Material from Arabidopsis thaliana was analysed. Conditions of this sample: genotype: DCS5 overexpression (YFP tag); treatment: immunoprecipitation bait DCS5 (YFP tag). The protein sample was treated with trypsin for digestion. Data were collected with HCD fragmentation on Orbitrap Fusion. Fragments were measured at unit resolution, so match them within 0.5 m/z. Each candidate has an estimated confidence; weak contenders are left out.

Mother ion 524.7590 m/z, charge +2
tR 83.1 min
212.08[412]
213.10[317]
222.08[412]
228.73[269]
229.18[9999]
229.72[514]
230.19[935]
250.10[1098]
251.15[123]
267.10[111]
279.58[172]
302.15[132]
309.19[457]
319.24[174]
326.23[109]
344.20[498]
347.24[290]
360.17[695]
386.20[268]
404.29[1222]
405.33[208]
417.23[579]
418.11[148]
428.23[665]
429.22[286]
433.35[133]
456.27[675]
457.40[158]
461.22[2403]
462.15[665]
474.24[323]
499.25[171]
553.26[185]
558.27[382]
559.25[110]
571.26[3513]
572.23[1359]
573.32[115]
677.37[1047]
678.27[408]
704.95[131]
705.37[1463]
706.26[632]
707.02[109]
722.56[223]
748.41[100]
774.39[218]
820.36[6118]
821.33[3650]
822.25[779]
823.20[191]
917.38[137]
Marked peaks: 344.20 [y3 +DPL], 558.27 [b5], 705.37 [b6 +F], 677.37 [a6], 229.18 [y2 or b2], 820.36 [y7 or b7], 559.25 [b5 13C], 706.26 [b6 13C]
Best match: EVIESFDPL, 90%
Modified residues: none; Chemical formula: C48H73N9O17; Calculated monoisotopic mass: 1047.5124 Da; Precursor mass error: -8.6 ppm; Intensity explained: 45%; Bonds covered: 2 of 8; Order not shown by the fragments: E1-S5, D7-L9